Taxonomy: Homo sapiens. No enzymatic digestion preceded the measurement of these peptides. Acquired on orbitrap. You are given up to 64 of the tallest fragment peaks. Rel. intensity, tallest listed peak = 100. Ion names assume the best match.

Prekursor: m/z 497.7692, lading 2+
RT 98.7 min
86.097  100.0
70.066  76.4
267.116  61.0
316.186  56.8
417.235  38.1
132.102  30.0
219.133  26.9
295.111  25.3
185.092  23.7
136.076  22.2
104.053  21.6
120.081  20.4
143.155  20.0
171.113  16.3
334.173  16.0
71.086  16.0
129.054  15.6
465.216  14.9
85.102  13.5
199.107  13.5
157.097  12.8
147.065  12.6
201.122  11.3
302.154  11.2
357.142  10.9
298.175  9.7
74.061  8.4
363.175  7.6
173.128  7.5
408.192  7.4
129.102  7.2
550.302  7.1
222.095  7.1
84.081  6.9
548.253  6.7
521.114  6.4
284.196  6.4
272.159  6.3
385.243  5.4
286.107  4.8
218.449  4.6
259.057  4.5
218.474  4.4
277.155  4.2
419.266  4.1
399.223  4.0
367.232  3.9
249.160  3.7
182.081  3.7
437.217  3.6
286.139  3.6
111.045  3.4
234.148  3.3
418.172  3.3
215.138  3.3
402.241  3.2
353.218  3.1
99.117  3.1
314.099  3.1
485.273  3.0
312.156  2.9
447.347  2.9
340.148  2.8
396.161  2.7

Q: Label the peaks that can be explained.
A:
| m/z | ion |
|---|---|
| 132.102 | y1 |
| 219.133 | y2 |
| 316.186 | y3 |
| 417.235 | y4 |
| 295.111 | b2 |
| 408.192 | b3 |
| 465.216 | b4 |
| 201.122 | y2-H2O |
| 298.175 | y3-H2O |
| 399.223 | y4-H2O |
| 267.116 | a2 |
| 157.097 | int PS-CO |
| 171.113 | int LG |
| 185.092 | int PS |
| 199.107 | int TP |
| 215.138 | int IT |
| 249.160 | int YL-CO |
| 272.159 | int GIT |
| 277.155 | int YL |
| 284.196 | int LGI |
| 286.139 | int TPS |
| 334.173 | int YLG |
| 385.243 | int LGIT |
| 70.066 | imm P |
| 74.061 | imm T |
| 86.097 | imm L/I |
| 104.053 | imm M |
| 136.076 | imm Y |

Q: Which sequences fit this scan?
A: MYLGITPSI
Certainty: very high

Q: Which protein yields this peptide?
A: Trafficking protein particle complex subunit 3 (TRAPPC3, O43617), residues 85 to 93.

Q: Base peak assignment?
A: The signal at m/z 86.097 corresponds to imm L/I, namely the immonium ion of leucine or isoleucine.

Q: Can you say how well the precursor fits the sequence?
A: The calculated value is m/z 497.7675, and the resulting error is +3.4 ppm.

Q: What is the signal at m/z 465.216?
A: For m/z 465.216, the assignment is b4: the first 4 residues (MYLG), charge 1+.